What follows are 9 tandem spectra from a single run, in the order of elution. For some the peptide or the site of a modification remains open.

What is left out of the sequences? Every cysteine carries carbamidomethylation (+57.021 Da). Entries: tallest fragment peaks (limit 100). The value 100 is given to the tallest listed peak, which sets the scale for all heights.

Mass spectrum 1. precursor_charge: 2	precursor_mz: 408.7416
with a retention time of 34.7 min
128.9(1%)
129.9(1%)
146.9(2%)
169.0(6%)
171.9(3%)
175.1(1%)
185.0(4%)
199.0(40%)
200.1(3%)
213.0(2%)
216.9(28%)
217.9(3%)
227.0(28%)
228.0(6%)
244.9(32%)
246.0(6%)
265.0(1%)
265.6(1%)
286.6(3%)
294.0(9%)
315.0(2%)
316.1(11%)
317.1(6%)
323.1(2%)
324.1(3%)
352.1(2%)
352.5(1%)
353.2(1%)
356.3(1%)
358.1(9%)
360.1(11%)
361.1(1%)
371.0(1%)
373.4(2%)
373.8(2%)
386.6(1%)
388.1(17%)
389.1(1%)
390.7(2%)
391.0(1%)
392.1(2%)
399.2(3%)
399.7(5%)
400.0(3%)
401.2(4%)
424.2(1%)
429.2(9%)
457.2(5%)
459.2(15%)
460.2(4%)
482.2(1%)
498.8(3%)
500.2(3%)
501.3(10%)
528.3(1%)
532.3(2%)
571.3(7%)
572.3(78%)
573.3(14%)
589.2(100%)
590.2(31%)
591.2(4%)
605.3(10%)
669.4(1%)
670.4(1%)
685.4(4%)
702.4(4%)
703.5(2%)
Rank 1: MLAIAAAR [likely]; or LMAAIAAR [long shot]
More than one sequence is compatible with the scan.
Peaks accounted for (best match): y3 at 317.1, y4 at 388.1, y5 at 501.3, y6 at 572.3, y6²⁺ at 286.6, y7 at 685.4, b2 at 244.9, b3 at 316.1, b4 at 429.2, b5 at 500.2, b6 at 571.3, b2-H2O at 227.0, a2 at 216.9, a4 at 401.2, parent-H2O²⁺ at 399.7, y4 iso1 at 389.1, y6 iso1 at 573.3

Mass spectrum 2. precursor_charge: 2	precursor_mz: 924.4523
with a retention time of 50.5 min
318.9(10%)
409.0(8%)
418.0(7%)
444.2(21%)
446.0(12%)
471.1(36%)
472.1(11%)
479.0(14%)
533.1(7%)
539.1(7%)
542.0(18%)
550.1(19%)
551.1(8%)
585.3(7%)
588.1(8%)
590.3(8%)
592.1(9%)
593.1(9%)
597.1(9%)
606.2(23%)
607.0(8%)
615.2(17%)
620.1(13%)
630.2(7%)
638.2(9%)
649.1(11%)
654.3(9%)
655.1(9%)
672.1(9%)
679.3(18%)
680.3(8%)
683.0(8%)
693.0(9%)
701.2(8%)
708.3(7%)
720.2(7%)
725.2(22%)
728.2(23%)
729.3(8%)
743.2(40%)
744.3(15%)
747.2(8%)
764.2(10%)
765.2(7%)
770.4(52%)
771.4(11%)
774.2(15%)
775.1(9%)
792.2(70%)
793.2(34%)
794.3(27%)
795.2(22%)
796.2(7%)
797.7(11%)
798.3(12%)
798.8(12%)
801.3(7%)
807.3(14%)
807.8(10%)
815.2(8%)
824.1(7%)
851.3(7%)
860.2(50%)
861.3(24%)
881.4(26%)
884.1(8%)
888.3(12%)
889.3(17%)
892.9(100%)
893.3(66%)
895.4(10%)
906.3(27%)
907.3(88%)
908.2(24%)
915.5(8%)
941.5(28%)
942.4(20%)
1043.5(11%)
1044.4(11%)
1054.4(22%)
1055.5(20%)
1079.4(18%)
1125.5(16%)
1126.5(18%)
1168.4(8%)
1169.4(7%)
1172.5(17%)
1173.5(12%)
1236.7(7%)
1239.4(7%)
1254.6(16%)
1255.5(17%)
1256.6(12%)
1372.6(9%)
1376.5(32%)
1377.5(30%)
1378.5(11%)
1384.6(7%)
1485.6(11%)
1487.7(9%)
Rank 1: YAQTEEALFDAHPNIK isolated at M+1 [near certain]
Peaks accounted for: y4 at 471.1, y6 at 679.3, y8 at 941.5, y9 at 1054.4, y10 at 1125.5, y11 at 1254.6, y13²⁺ at 743.2, b5 at 593.1, b8 at 906.3, b10 at 1168.4, b11 at 1239.4, b12 at 1376.5, y5-H2O at 590.3, y11-H2O at 1236.7, b4-H2O at 446.0, b8-H2O at 888.3, b8-NH3 at 889.3, y4 iso1 at 472.1, y6 iso1 at 680.3, y8 iso1 at 942.4, b10 iso1 at 1169.4, b12 iso1 at 1377.5

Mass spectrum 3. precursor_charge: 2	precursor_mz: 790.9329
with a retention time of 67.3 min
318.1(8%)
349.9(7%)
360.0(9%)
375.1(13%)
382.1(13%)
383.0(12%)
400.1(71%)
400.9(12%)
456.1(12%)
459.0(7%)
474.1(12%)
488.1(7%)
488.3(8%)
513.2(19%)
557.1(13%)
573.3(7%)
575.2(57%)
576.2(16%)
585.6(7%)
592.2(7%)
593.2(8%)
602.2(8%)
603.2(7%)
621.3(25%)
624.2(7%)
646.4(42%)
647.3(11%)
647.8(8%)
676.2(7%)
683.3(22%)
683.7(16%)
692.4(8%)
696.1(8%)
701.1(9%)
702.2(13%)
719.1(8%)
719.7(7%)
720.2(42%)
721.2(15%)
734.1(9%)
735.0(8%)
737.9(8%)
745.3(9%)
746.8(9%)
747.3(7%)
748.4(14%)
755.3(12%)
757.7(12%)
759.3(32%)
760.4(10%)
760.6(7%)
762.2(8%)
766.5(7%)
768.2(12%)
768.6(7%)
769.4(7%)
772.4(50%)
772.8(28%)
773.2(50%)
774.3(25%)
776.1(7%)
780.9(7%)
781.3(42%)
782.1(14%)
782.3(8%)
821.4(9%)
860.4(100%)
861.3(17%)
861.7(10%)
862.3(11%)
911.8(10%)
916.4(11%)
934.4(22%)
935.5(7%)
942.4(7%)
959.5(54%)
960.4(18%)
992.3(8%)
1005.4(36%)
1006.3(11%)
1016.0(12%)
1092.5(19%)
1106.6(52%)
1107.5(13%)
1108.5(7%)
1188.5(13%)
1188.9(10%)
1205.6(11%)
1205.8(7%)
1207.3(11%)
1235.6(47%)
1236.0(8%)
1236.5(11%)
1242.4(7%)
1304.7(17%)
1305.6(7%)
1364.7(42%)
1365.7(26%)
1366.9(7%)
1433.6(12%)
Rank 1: SKEEFVTLASIVEK isolated at M+1 [near certain]
Peaks accounted for: y3 at 375.1, y4 at 488.3, y5 at 575.2, y6 at 646.4, y7 at 759.3, y8 at 860.4, y9 at 959.5, y10 at 1106.6, y11 at 1235.6, y12 at 1364.7, b4 at 474.1, b5 at 621.3, b6 at 720.2, b7 at 821.4, b8 at 934.4, b9 at 1005.4, b10 at 1092.5, b11 at 1205.6, b12 at 1304.7, b13 at 1433.6, y13-H2O²⁺ at 737.9, b4-H2O at 456.1, b6-H2O at 702.2, b8-H2O at 916.4, b11-NH3 at 1188.5, a5 at 593.2, parent-H2O²⁺ at 781.3, y5 iso1 at 576.2, y6 iso1 at 647.3, b6 iso1 at 721.2, y7 iso1 at 760.4, y8 iso1 at 861.3, b8 iso1 at 935.5, y9 iso1 at 960.4, b9 iso1 at 1006.3, y10 iso1 at 1107.5, b12 iso1 at 1305.6, y12 iso1 at 1365.7

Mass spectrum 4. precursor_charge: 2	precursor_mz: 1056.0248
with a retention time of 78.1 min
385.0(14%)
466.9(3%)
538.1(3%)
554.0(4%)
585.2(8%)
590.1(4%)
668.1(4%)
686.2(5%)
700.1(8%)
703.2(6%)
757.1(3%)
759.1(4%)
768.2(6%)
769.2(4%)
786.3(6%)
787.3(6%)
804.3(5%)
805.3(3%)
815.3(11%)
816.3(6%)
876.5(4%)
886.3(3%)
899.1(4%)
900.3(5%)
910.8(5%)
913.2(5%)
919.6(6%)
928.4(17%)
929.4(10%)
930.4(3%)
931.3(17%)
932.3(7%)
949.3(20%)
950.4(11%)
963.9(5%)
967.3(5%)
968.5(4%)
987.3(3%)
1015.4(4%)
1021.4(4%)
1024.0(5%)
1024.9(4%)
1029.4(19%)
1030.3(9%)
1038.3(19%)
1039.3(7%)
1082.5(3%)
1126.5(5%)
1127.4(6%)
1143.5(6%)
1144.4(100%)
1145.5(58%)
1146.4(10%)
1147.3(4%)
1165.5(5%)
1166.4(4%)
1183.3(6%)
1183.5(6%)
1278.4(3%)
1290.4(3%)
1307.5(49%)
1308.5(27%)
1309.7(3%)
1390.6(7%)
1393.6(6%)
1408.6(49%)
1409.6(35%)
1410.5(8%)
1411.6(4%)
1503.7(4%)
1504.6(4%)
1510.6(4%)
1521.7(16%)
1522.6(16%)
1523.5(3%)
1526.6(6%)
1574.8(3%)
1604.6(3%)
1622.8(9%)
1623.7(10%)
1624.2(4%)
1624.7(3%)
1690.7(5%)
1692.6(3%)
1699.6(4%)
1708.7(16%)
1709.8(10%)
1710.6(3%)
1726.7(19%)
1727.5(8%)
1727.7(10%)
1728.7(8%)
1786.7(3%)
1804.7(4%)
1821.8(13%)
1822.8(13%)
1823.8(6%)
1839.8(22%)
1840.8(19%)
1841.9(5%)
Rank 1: SSVSQTLTYN[Deamidated]TLDDTVLPR [near certain]
Peaks accounted for: y3 at 385.0, y5 at 585.2, y7 at 815.3, y8 at 928.4, y9 at 1029.4, y10 at 1144.4, y11 at 1307.5, y12 at 1408.6, y13 at 1521.7, y14 at 1622.8, b6 at 590.1, b7 at 703.2, b8 at 804.3, b9 at 967.3, b11 at 1183.5, b13 at 1411.6, b14 at 1526.6, b16 at 1726.7, b17 at 1839.8, y10-H2O at 1126.5, y10-NH3 at 1127.4, y12-H2O at 1390.6, y13-H2O at 1503.7, b7-NH3 at 686.2, b8-H2O at 786.3, b8-NH3 at 787.3, b9-H2O at 949.3, b11-H2O at 1165.5, b13-H2O at 1393.6, b16-H2O at 1708.7, b17-H2O at 1821.8, y7 iso1 at 816.3, y8 iso1 at 929.4, y9 iso1 at 1030.3, y10 iso1 at 1145.5, y11 iso1 at 1308.5, y12 iso1 at 1409.6, y13 iso1 at 1522.6, y14 iso1 at 1623.7, b16-H2O iso1 at 1709.8, b16 iso1 at 1727.5, b17 iso1 at 1840.8

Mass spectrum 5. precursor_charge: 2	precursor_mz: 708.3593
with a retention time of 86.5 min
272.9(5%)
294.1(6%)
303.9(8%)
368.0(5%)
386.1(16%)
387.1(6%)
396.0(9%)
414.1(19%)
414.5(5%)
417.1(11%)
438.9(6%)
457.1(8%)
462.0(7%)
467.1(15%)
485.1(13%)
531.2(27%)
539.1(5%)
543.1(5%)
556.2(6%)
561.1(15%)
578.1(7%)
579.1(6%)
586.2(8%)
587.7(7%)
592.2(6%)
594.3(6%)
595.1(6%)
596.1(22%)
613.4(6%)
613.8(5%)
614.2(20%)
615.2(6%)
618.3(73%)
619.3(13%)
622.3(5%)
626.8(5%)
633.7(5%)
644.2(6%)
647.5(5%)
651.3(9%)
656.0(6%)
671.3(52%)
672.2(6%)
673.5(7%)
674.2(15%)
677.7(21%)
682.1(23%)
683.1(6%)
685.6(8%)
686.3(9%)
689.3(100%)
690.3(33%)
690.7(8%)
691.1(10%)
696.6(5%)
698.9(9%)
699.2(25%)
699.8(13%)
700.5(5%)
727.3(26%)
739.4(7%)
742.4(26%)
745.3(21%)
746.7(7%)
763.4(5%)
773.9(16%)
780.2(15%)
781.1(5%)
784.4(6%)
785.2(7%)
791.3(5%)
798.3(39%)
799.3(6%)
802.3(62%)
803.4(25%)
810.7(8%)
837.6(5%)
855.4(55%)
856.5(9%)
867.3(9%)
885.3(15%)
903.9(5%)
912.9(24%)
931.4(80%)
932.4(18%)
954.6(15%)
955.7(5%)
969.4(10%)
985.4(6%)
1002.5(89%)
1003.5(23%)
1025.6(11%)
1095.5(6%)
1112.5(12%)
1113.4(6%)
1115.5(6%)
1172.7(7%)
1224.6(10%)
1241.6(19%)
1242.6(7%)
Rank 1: N[Deamidated]GAGLAEIASNLER [near certain]
Peaks accounted for: y3 at 417.1, y4 at 531.2, y5 at 618.3, y6 at 689.3, y7 at 802.3, y8 at 931.4, y9 at 1002.5, y10 at 1115.5, y11 at 1172.7, y12²⁺ at 622.3, b5 at 414.1, b6 at 485.1, b7 at 614.2, b8 at 727.3, b9 at 798.3, b10 at 885.3, b12 at 1112.5, b13 at 1241.6, y6-H2O at 671.3, y7-H2O at 784.4, y9-NH3 at 985.4, b5-H2O at 396.0, b6-H2O at 467.1, b7-H2O at 596.1, b10-H2O at 867.3, b12-NH3 at 1095.5, a5 at 386.1, a7 at 586.2, parent-H2O²⁺ at 699.2, b7 iso1 at 615.2, y5 iso1 at 619.3, y6 iso1 at 690.3, b9 iso1 at 799.3, y7 iso1 at 803.4, y8 iso1 at 932.4, y9 iso1 at 1003.5, b12 iso1 at 1113.4, b13 iso1 at 1242.6

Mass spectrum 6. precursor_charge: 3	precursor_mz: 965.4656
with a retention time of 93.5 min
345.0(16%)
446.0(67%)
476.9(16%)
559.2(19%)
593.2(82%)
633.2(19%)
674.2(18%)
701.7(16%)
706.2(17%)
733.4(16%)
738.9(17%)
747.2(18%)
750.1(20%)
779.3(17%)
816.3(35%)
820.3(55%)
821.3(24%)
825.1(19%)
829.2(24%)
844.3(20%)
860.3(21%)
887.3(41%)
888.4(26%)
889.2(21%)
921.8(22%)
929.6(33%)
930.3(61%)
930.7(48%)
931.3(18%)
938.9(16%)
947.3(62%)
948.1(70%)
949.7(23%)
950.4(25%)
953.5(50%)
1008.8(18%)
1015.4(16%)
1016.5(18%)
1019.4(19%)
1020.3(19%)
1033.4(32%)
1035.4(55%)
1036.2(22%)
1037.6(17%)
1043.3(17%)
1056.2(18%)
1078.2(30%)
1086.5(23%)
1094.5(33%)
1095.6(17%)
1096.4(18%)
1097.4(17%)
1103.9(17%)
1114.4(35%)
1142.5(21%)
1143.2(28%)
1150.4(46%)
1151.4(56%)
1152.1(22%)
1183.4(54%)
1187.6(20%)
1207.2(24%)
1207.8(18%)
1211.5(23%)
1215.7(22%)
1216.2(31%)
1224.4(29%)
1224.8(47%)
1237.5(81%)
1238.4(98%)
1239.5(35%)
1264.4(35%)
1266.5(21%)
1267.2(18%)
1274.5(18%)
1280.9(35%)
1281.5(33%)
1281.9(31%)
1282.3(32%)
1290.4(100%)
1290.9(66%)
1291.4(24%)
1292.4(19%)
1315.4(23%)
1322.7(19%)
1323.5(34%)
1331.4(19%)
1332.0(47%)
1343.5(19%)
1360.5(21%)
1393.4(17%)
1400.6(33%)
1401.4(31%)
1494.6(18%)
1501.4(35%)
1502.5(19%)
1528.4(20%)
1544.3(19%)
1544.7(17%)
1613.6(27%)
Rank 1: WKPYLGDGFEAQTYSDSQNLFTLGR isolated at M+1 [near certain]
Peaks accounted for: y3 at 345.0, y4 at 446.0, y5 at 593.2, y6 at 706.2, y7 at 820.3, y9 at 1035.4, y10 at 1150.4, y11 at 1237.5, y12 at 1400.6, y13 at 1501.4, y20²⁺ at 1103.9, y23²⁺ at 1290.4, b7 at 860.3, b11 at 1264.4, b13²⁺ at 747.2, b14²⁺ at 829.2, b16²⁺ at 930.3, b18²⁺ at 1037.6, b19²⁺ at 1094.5, b21²⁺ at 1224.8, b23²⁺ at 1332.0, b23-H2O²⁺ at 1322.7, y7 iso1 at 821.3, y9 iso1 at 1036.2, y12 iso1 at 1401.4, y13 iso1 at 1502.5

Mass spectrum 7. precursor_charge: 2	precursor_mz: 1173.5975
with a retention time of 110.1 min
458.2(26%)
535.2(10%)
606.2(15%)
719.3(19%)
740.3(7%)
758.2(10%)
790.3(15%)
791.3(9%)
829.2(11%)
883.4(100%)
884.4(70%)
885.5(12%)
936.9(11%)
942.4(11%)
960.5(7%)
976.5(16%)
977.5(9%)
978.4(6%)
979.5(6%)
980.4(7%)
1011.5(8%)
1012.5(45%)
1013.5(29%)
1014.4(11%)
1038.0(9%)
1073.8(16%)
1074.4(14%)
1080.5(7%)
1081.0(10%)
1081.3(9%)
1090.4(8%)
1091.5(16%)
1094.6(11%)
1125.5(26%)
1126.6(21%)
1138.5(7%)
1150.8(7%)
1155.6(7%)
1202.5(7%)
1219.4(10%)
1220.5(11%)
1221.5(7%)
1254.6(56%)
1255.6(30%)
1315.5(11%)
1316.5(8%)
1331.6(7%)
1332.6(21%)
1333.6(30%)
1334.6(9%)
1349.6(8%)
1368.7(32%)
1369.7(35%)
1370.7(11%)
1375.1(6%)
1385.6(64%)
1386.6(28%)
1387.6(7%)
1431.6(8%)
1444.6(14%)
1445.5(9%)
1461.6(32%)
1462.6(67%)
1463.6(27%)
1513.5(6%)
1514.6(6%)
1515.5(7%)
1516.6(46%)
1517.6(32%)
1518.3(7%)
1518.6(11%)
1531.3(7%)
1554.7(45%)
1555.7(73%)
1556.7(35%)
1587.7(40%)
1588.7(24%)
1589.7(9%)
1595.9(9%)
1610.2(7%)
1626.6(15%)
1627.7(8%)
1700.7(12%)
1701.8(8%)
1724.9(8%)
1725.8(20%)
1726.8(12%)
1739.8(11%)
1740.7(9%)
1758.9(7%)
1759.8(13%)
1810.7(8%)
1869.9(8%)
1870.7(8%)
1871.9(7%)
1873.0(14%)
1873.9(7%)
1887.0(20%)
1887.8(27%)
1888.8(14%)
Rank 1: MLEVFGIWDEIEPEAQPITK isolated at M+1 [likely]; or MLEVFGIWN[Deamidated]EIEPEAQPITK isolated at M+1 [long shot]
Peaks accounted for (best match): y4 at 458.2, y8 at 883.4, y9 at 1012.5, y10 at 1125.5, y11 at 1254.6, y12 at 1369.7, y13 at 1555.7, y15 at 1725.8, y16 at 1873.0, y16²⁺ at 936.9, b7 at 790.3, b8 at 976.5, b9 at 1091.5, b10 at 1220.5, b11 at 1333.6, b12 at 1462.6, b15 at 1759.8, b16 at 1887.8, b10-H2O at 1202.5, b11-H2O at 1315.5, b12-H2O at 1444.6, b16-H2O at 1869.9, b7 iso1 at 791.3, y8 iso1 at 884.4, b8 iso1 at 977.5, y9 iso1 at 1013.5, y10 iso1 at 1126.6, b10 iso1 at 1221.5, y11 iso1 at 1255.6, b11-H2O iso1 at 1316.5, b11 iso1 at 1334.6, y12 iso1 at 1370.7, b12-H2O iso1 at 1445.5, b12 iso1 at 1463.6, y13 iso1 at 1556.7, y15 iso1 at 1726.8, b16-H2O iso1 at 1870.7, y16 iso1 at 1873.9, b16 iso1 at 1888.8

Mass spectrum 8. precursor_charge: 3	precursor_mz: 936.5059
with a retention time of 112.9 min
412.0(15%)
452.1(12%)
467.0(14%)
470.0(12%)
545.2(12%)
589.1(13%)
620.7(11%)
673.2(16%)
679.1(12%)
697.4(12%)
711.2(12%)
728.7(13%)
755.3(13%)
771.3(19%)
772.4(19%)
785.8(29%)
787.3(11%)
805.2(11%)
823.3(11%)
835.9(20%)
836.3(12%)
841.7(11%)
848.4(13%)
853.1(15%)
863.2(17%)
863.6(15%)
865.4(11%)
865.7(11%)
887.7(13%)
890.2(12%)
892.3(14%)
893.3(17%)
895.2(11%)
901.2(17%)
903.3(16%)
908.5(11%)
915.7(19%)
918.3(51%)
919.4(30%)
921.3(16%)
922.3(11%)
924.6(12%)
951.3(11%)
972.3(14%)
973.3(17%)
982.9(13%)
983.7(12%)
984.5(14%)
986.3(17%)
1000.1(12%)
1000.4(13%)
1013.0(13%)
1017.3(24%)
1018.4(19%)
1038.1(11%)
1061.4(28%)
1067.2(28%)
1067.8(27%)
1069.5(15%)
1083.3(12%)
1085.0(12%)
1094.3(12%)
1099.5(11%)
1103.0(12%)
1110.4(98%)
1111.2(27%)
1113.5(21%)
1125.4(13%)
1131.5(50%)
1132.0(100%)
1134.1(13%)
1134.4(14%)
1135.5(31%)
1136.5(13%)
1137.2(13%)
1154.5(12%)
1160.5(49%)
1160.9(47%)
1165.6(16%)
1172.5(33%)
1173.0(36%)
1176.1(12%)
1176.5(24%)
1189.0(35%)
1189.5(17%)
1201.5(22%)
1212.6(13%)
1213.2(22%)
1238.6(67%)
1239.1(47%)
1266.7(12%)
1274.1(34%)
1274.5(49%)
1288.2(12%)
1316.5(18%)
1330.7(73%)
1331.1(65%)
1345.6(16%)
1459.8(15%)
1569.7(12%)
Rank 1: GRPVAGVLYAPALEEFYEAVEGGVALK isolated at M+2 [very likely]
Peaks accounted for: y11 at 1135.5, y16²⁺ at 863.2, y20²⁺ at 1085.0, b10 at 984.5, b16²⁺ at 835.9, b20²⁺ at 1067.2, b21²⁺ at 1132.0, b22²⁺ at 1160.5, b23²⁺ at 1189.0, b24²⁺ at 1238.6, b25²⁺ at 1274.1, b26²⁺ at 1330.7, y11 iso1 at 1136.5

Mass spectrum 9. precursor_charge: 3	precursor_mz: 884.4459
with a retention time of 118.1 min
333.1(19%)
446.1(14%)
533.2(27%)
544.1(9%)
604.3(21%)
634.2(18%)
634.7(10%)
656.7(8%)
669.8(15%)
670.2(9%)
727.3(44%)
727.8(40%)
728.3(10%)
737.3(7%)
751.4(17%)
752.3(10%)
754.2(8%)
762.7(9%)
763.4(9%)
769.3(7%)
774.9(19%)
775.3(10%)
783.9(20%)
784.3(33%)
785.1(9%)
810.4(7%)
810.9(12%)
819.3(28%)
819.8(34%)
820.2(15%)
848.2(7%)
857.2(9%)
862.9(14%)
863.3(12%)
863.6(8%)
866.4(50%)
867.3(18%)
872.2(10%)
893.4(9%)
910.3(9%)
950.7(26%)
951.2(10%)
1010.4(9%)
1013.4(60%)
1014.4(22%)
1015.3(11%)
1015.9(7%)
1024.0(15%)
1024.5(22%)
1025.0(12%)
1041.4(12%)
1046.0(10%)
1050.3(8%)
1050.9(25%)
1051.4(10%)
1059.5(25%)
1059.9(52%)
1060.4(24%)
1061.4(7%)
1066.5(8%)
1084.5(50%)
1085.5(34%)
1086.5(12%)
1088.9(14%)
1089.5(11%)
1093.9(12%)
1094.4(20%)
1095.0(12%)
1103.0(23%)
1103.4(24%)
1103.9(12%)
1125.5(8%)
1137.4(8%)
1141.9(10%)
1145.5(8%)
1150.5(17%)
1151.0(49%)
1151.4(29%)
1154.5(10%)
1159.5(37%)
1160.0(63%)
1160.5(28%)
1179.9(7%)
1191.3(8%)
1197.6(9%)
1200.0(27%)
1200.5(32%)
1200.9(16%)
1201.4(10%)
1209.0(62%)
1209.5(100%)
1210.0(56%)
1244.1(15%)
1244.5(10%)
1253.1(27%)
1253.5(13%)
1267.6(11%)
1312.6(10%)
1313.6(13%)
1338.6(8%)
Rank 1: FTLNHPEAPFLADLAM[Oxidation]DFASIVSK isolated at M+1 [near certain]
Peaks accounted for: y3 at 333.1, y4 at 446.1, y5 at 533.2, y6 at 604.3, y7 at 751.4, y8 at 866.4, y9 at 1013.4, y10 at 1084.5, y11 at 1197.6, y12 at 1312.6, y12²⁺ at 656.7, y21²⁺ at 1145.5, b8 at 910.3, b10 at 1154.5, b11 at 1267.6, b12 at 1338.6, b12²⁺ at 669.8, b13²⁺ at 727.3, b14²⁺ at 784.3, b15²⁺ at 819.8, b17²⁺ at 950.7, b18²⁺ at 1024.0, b19²⁺ at 1059.9, b20²⁺ at 1103.0, b21²⁺ at 1160.0, b22²⁺ at 1209.5, y8-H2O at 848.2, y10-H2O at 1066.5, b10-NH3 at 1137.4, b15-H2O²⁺ at 810.4, b19-H2O²⁺ at 1050.3, b8-NH3 or b16²⁺ at 893.4, y7 iso1 at 752.3, y8 iso1 at 867.3, y9 iso1 at 1014.4, y10 iso1 at 1085.5

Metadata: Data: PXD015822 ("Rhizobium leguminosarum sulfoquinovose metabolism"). Sample source (organism): Rhizobium cf. leguminosarum. Digestion: trypsin. Instrument = LTQ Orbitrap Elite; fragmentation = CID. Fragments were measured at unit resolution, so match them within 0.5 m/z.